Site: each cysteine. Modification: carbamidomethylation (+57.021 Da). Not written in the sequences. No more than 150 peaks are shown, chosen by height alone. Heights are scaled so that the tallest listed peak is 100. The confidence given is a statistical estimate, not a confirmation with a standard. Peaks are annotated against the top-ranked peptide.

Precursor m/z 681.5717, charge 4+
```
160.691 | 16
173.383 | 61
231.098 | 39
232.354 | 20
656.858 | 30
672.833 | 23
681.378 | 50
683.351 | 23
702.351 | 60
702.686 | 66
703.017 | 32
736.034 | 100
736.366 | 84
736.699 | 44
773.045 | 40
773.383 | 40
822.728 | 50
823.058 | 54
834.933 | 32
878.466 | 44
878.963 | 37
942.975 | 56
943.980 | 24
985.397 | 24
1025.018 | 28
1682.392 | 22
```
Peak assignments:
736.03	y19^3
736.37	y19^3+i
702.69	y18^3+i
702.35	y18^3
942.98	y16^2
823.06	y21^3+i
822.73	y21^3
736.70	y19^3+2i
878.47	y15^2
231.10	internal-ET
878.96	y15^2+i
703.02	y18^3+2i
834.93	y14^2
656.86	y11^2
683.35	y17^3
Ranked matches:
1. EQMETGYESQLDHLDREIATMVK - 90%
Modifications: none; Share of listed intensity explained: 68%; From protein: Uncharacterized protein (FEAC_07740, A0A0D8FVP2); Protein's organism: Ferrimicrobium acidiphilum; Termini: one end was not made by the enzyme

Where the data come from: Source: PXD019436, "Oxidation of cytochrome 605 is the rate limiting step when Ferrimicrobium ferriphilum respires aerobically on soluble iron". Source organism: Ferrimicrobium acidiphilum DSM 19497. Experimental condition: strain: DSM 19497; material: cells. Protein cleavage by trypsin. How were the spectra acquired? On Orbitrap Fusion, using HCD.